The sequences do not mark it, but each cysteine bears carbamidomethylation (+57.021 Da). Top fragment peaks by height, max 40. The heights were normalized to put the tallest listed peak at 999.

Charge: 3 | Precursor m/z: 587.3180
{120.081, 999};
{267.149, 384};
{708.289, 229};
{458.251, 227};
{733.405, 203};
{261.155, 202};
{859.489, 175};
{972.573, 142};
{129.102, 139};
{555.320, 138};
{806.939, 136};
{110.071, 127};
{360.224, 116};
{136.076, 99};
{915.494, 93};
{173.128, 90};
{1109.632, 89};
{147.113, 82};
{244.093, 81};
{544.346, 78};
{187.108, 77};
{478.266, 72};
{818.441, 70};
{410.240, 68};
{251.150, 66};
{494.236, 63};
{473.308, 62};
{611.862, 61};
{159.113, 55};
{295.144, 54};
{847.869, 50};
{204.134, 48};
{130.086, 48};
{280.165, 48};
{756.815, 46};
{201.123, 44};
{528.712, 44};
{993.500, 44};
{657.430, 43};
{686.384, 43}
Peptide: FFNELHLSDIALVGGK
Certainty: very high
Lower-ranked matches: none in contention
Modifications: none
Chemical formula: C82H126N20O23
Theoretical neutral mass: 1758.9305 Da
Precursor error: +1.0 ppm
Matched intensity: 76%
Cleavages seen: 13 of 15
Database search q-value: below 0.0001
Residues the ladder does not order: N3-E4, S8-D9
Annotation: imm(H) at 110.071; imm(F) at 120.081; y1-H2O at 129.102; y1-NH3 at 130.086; y1 at 147.113; LS-CO internal at 173.128; y2-NH3 at 187.108; LS internal at 201.123; y2 at 204.134; NE internal at 244.093; LH internal at 251.150; y3 at 261.155; a2 at 267.149; b2 at 295.144; y4 at 360.224; y5 at 473.308; NELH internal at 494.236; y6 at 544.346; y11++ at 555.320; y12++ at 611.862; y7 at 657.430; y14++ at 733.405; y15++ at 806.939; y9 at 859.489; y10 at 972.573; y11 at 1109.632

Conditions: Species in the dataset: Sulfurospirillum multivorans and Sulfurospirillum cavolei NBRC 109482. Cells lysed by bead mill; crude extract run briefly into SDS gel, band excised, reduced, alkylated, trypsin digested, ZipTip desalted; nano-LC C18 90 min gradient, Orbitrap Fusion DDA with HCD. Conditions of this sample: material: cells; extract: crude extract, short SDS gel cleanup. The protein sample was treated with trypsin for digestion. The instrument was Orbitrap Fusion, and the fragmentation method was HCD.